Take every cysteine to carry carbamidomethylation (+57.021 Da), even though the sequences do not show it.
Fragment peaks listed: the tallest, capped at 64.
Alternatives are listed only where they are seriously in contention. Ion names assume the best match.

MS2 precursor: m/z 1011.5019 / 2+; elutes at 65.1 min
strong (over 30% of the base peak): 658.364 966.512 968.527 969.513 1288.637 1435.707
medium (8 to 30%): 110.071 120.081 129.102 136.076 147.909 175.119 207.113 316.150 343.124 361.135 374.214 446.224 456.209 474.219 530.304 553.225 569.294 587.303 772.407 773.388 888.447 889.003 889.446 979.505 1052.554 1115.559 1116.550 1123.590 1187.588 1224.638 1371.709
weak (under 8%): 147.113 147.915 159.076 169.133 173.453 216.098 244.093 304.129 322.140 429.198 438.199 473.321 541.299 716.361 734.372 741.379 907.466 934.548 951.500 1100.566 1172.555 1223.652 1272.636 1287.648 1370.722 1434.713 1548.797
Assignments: y1 175.12; y3 374.21; y5 530.30; y7 658.36; y8 773.39; y10 969.51; y11 1116.55; y12 1187.59; y13 1288.64; y14 1435.71; y15 1548.80; b2 159.08; b4 361.14; b5 474.22; b6 587.30; b7 734.37; y11-CH4SO 1052.55; y12-CH4SO 1123.59; y13-CH4SO 1224.64; y14-CH4SO 1371.71; b4-H2O 343.12; b5-H2O 456.21; b6-H2O 569.29; b7-H2O 716.36; b9-H2O 888.45; a5 446.22; p-CH4SO 2+ 979.51; N[Deamidated]GA internal 244.09; SDL internal 316.15; immonium F 120.08; b9-H2O iso1 889.45
Potential peptides: {"GTSDLLFTAM[Oxidation]PVN[Deamidated]GAGVAQR": "firm"}
Chemical formula: C86H140N24O30S
Bond coverage: 13 of 19
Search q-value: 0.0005
Organism: Sulfurospirillum multivorans
Precursor neutral mass: 2020.989 Da

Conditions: The study's record names Sulfurospirillum multivorans and Sulfurospirillum cavolei NBRC 109482. Conditions of this sample: material: cells; extract: crude extract, short SDS gel cleanup. Digestion was done with trypsin. The peptide ions were fragmented by HCD; the mass spectrometer was Orbitrap Fusion.